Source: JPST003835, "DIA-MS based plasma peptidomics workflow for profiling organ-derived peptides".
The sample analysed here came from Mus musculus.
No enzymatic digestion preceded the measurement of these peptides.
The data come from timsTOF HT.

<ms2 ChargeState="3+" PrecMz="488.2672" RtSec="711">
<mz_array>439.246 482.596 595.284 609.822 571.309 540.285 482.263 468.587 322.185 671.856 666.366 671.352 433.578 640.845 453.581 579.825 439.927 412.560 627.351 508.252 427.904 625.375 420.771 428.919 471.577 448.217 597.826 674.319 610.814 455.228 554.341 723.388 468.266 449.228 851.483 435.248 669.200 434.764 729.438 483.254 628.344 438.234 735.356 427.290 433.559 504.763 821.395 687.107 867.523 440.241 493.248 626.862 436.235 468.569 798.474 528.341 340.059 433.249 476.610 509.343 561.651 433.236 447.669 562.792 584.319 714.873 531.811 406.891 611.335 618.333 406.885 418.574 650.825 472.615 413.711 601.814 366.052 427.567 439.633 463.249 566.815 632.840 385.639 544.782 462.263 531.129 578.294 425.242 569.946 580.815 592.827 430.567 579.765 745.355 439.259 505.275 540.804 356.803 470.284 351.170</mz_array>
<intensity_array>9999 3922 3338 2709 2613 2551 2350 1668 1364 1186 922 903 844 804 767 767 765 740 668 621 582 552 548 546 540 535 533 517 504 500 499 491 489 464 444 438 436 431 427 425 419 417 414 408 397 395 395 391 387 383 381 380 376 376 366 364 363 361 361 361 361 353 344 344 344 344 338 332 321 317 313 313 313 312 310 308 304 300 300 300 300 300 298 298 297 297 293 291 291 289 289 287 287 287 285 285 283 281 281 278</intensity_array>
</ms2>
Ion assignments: 322.185 -> y2 +RF | 508.252 -> y4 +AD | 595.284 -> y5 +S | 455.228 -> y8^2 +ASR | 504.763 -> y9^2 +V | 540.285 -> y10^2 +A | 618.333 -> y11^2 +R | 412.560 -> y11^3 | 554.341 -> b5 | 625.375 -> b6 +A | 434.764 -> b8^2 +SR | 571.309 -> b11^2 +SAD | 821.395 -> y7-17 | 609.822 -> y11-17^2 | 666.366 -> y12-17^2 | 851.483 -> b8-17 | 505.275 -> b10-17^2 | 562.792 -> b11-17^2 | 640.845 -> b12-17^2 | 482.263 -> p-18^3 | 482.596 -> p-17^3
Call: NIRAVASRSADRF, 0.99
Modifications: none; Molecular formula: C61H103N23O19; Monoisotopic mass: 1461.7801 Da; Matched intensity: 38%; Cleavages seen: 8 of 12; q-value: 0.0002; Source protein: RNA-binding protein PNO1 (Pno1, Q9CPS7); Location: 236-248